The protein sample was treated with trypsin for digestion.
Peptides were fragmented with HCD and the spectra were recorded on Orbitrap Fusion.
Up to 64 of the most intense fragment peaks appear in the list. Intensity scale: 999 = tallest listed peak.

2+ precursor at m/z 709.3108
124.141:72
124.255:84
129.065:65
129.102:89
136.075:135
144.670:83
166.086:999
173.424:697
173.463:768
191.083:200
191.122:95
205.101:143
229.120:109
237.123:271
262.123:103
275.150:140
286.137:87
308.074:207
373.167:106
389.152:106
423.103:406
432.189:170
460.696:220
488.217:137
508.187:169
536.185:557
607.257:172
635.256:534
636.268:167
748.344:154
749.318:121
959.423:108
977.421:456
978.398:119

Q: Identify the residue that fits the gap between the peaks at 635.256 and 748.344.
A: Here the gap is 113.088, a match for leucine or isoleucine (L/I) with its residue mass of 113.084.

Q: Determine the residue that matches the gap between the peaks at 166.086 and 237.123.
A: Gap: 71.037 | Match: alanine (A) | Residue mass: 71.037

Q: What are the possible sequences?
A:
#1 M(+15.99)C(+57.02)DLVLDGGFGAF	secure, 99%

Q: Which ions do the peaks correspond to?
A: y1 (166.09), y2 (237.12), b2 (308.07), b3 (423.10), b4 (536.19), b5 (635.26), b6 (748.34), b9 (977.42), a5 (607.26), internal-GA (129.07), internal-DL (229.12), internal-C(+57.02)DL (389.15), internal-C(+57.02)DLV (488.22)